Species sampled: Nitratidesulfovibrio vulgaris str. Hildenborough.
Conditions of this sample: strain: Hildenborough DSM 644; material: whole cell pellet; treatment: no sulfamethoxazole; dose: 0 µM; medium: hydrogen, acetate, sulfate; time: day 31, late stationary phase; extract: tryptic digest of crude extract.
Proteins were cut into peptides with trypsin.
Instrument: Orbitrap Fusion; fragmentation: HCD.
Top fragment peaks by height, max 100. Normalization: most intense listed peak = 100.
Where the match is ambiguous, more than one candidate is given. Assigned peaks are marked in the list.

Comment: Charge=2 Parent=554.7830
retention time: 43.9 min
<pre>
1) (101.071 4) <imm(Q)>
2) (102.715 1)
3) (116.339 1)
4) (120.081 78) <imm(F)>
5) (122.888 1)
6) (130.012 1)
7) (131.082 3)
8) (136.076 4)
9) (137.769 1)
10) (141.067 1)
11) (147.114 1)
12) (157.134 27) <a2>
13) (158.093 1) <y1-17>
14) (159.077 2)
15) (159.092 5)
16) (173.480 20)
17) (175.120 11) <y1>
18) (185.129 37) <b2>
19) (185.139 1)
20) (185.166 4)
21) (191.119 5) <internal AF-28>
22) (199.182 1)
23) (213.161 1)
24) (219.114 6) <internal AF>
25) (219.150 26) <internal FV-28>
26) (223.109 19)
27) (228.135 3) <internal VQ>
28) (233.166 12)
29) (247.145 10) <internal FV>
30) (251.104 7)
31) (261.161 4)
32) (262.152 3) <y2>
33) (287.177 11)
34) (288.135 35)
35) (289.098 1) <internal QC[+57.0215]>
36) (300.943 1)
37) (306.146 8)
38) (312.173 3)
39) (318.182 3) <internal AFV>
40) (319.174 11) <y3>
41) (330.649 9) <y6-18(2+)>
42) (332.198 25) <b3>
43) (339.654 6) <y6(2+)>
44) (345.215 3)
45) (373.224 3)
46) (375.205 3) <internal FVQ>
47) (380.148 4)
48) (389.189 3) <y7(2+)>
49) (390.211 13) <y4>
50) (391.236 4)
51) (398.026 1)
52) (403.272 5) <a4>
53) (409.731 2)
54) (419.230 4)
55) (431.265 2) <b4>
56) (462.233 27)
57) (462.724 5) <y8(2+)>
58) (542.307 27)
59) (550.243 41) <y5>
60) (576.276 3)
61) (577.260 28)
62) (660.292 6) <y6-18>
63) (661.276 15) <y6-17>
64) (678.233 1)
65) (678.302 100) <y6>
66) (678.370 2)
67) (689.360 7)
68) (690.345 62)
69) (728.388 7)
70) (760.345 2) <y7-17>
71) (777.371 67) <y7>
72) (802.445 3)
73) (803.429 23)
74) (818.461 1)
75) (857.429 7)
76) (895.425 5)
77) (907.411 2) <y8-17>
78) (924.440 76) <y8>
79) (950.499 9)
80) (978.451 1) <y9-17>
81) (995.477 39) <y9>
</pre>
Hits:
1. IAFVQC[+57.0215]AGSR (confidence 0.99)
Mods: carbamidomethylation on C6
Molecular formula: C47H77N15O14S
Backbone bonds with an ion: 9 of 9
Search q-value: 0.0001
From protein: Heterodisulfide reductase, putative (DVU_0848, Q72DT1)
Species: Nitratidesulfovibrio vulgaris
Precursor neutral mass: 1107.551 Da
Residues whose order the peaks leave open: none